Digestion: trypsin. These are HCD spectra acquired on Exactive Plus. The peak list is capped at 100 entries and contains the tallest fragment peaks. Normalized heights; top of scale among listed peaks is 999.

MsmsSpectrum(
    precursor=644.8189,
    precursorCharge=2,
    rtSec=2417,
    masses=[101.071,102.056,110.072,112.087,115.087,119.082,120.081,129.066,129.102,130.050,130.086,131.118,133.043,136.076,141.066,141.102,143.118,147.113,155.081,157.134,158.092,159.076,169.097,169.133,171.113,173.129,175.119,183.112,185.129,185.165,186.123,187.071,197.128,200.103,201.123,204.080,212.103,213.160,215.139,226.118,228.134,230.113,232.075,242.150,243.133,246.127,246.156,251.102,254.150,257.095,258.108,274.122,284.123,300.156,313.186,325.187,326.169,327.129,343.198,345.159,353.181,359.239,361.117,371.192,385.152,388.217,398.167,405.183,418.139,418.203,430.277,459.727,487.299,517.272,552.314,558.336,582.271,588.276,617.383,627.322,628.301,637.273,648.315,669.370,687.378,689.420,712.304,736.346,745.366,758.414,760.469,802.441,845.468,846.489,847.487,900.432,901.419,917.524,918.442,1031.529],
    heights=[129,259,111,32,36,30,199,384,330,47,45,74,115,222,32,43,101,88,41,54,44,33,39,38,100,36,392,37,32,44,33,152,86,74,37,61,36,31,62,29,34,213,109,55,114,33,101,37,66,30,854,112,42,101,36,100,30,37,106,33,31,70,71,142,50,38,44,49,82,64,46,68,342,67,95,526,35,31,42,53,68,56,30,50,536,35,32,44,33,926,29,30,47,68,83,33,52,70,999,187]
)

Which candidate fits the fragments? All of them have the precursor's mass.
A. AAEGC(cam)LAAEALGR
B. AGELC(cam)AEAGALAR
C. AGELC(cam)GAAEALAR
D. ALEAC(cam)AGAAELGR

Option B. The counts of b and y ions that match are 2 for A, 14 for B, 11 for C and 2 for D.

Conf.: 99%
Assignments: 175.119 y1, 246.156 y2, 359.239 y3, 430.277 y4, 487.299 y5, 558.336 y6, 687.378 y7, 758.414 y8, 918.442 y9, 459.727 y9^2, 1031.529 y10, 129.066 b2, 258.108 b3, 371.192 b4, 158.092 y1-NH3, 669.370 y7-H2O, 900.432 y9-H2O, 901.419 y9-NH3, 353.181 b4-H2O, 101.071 a2, 230.113 a3, 343.198 a4, 157.134 internal-AL-CO, 159.076 internal-GE-CO, 185.129 internal-AL, 187.071 internal-GE, 200.103 internal-AGA, 204.080 internal-C(cam)A-CO, 215.139 internal-EL-CO, 232.075 internal-C(cam)A, 242.150 internal-GAL, 243.133 internal-EL, 246.127 internal-LC(cam)-CO, 274.122 internal-LC(cam), 300.156 internal-GEL, 313.186 internal-AGAL, 345.159 internal-LC(cam)A, 361.117 internal-C(cam)AE, 102.056 imm(E), 112.087 imm(R-NH3), 133.043 imm(C(cam))